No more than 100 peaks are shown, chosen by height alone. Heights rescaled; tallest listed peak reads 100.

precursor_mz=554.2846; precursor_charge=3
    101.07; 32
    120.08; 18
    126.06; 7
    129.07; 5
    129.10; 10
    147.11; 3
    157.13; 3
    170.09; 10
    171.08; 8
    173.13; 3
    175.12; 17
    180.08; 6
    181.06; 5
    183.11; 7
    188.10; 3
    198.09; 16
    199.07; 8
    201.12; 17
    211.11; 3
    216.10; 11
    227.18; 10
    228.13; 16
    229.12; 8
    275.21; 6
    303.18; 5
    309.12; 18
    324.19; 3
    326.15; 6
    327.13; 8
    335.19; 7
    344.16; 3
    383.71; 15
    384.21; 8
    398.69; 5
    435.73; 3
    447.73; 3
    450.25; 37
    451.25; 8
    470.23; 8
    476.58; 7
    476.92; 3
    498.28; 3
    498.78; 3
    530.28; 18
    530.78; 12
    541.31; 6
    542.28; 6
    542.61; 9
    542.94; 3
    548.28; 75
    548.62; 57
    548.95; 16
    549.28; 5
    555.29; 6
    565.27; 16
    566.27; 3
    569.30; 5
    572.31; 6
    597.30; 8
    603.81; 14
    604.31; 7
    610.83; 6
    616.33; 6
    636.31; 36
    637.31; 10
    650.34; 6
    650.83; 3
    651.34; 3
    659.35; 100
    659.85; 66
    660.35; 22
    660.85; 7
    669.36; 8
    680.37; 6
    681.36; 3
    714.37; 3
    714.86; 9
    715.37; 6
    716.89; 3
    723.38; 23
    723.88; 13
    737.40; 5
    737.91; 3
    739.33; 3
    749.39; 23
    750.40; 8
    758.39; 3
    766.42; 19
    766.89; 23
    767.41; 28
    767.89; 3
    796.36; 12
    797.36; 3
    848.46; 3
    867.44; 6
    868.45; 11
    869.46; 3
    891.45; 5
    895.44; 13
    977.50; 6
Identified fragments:
* 175.12 = y1+
* 303.18 = y2+
* 450.25 = y3+
* 565.27 = y4+
* 636.31 = y5+
* 749.39 = y6+
* 848.46 = y7+
* 977.50 = y8+
* 610.83 = y10++
* 659.35 = y11++
* 723.38 = y12++
* 766.89 = y13++
* 216.10 = b2+
* 344.16 = b3+
* 650.34 = y11-H2O++
* 650.83 = y11-NH3++
* 714.37 = y12-H2O++
* 714.86 = y12-NH3++
* 758.39 = y13-NH3++
* 198.09 = b2-H2O+
* 199.07 = b2-NH3+
* 326.15 = b3-H2O+
* 327.13 = b3-NH3+
* 796.36 = b7-NH3+
* 398.69 = b7-NH3++
* 447.73 = b8-H2O++
* 597.30 = b11-H2O++
* 101.07 = a1+
* 188.10 = a2+
* 548.28 = p-H2O+++
* 201.12 = internal-EV-CO
* 211.11 = internal-EV-H2O
* 229.12 = internal-EV
* 470.23 = internal-PSRE
* 569.30 = internal-PSREV
* 120.08 = immonium F
* 451.25 = y3+ isotope
* 548.62 = p-H2O+++ isotope
* 548.95 = p-H2O+++ 2nd isotope
* 549.28 = p-H2O+++ 3rd isotope
* 566.27 = y4+ isotope
* 637.31 = y5+ isotope
* 651.34 = y11-NH3++ isotope
* 659.85 = y11++ isotope
* 660.35 = y11++ 2nd isotope
* 660.85 = y11++ 3rd isotope
* 715.37 = y12-NH3++ isotope
* 723.88 = y12++ isotope
* 750.40 = y6+ isotope
* 797.36 = b7-NH3+ isotope
Putative IDs:
1. QSQPSREVLADFQR (confident, 99%)
PTMs: none
Elemental formula: C70H113N23O24
Monoisotopic mass: 1659.8329 Da
Error: -0.5 ppm
Cleavages seen: 12 of 13
Protein's organism: Homo sapiens
Measured neutral mass: 1659.832 Da

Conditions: Species of origin: Homo sapiens. Conditions of this sample: material: cells; extract: HLA class I bound peptides (immunoprecipitation); fraction: SCX fraction 2. Fragmentation method: HCD.